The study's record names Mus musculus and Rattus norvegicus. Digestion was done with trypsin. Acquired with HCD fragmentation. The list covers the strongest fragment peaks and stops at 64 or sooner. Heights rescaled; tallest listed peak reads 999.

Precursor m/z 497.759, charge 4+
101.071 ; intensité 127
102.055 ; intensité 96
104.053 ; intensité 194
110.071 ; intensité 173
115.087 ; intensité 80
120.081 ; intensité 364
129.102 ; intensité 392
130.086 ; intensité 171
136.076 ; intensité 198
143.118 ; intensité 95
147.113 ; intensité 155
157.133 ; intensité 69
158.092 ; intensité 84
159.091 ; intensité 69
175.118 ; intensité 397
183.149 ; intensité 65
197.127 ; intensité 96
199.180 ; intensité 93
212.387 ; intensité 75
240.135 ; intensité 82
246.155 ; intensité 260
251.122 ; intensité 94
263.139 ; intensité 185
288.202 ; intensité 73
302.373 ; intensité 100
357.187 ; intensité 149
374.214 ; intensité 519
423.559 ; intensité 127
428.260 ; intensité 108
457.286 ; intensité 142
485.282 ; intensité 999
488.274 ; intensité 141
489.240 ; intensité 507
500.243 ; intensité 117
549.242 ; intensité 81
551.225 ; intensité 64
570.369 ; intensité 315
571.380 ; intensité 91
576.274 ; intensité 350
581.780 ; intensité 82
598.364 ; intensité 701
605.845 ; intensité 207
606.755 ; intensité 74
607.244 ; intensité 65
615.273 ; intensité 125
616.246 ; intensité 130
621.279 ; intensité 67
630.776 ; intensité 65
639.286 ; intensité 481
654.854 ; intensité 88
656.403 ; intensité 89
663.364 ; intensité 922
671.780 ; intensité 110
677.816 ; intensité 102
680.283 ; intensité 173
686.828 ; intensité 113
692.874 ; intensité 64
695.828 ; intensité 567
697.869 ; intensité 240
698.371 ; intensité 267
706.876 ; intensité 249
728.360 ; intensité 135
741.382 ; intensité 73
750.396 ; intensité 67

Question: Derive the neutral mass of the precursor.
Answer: Subtract 1.00728 from the m/z and multiply the result by 4: 1987.007 Da.

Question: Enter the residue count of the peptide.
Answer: 18 residues long.

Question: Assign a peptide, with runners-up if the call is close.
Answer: RLTGGLLDRLDDSSDQAR - secure

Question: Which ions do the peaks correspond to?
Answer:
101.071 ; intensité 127 Imm-Q
102.055 ; intensité 96 ?
104.053 ; intensité 194 ?
110.071 ; intensité 173 ?
115.087 ; intensité 80 ?
120.081 ; intensité 364 ?
129.102 ; intensité 392 ?
130.086 ; intensité 171 ?
136.076 ; intensité 198 ?
143.118 ; intensité 95 ?
147.113 ; intensité 155 ?
157.133 ; intensité 69 ?
158.092 ; intensité 84 y1-NH3
159.091 ; intensité 69 ?
175.118 ; intensité 397 y1
183.149 ; intensité 65 ?
197.127 ; intensité 96 ?
199.180 ; intensité 93 ?
212.387 ; intensité 75 ?
240.135 ; intensité 82 ?
246.155 ; intensité 260 y2
251.122 ; intensité 94 ?
263.139 ; intensité 185 ?
288.202 ; intensité 73 ?
302.373 ; intensité 100 ?
357.187 ; intensité 149 y3-NH3
374.214 ; intensité 519 y3
423.559 ; intensité 127 ?
428.260 ; intensité 108 b4
457.286 ; intensité 142 a5
485.282 ; intensité 999 b5
488.274 ; intensité 141 ?
489.240 ; intensité 507 y4
500.243 ; intensité 117 internal DRLD
549.242 ; intensité 81 ?
551.225 ; intensité 64 ?
570.369 ; intensité 315 a6
571.380 ; intensité 91 a6 isotope
576.274 ; intensité 350 y5
581.780 ; intensité 82 y10^2
598.364 ; intensité 701 b6
605.845 ; intensité 207 b11^2
606.755 ; intensité 74 ?
607.244 ; intensité 65 ?
615.273 ; intensité 125 ?
616.246 ; intensité 130 ?
621.279 ; intensité 67 ?
630.776 ; intensité 65 y11-NH3^2
639.286 ; intensité 481 y11^2
654.854 ; intensité 88 b12-NH3^2
656.403 ; intensité 89 ?
663.364 ; intensité 922 b12^2
671.780 ; intensité 110 ?
677.816 ; intensité 102 ?
680.283 ; intensité 173 ?
686.828 ; intensité 113 y12-H2O^2
692.874 ; intensité 64 ?
695.828 ; intensité 567 y12^2
697.869 ; intensité 240 b13-H2O^2
698.371 ; intensité 267 b13-H2O^2 isotope
706.876 ; intensité 249 b13^2
728.360 ; intensité 135 ?
741.382 ; intensité 73 b14-H2O^2
750.396 ; intensité 67 b14^2

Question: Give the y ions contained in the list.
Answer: y1, y2, y3, y4, y5, y10, y11 and y12.

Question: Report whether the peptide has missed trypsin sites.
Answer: Count: 2. Location: after R1 and R9.

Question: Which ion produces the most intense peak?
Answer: The identity of the m/z 485.282 peak is b5: the first 5 residues (RLTGG), charge 1+.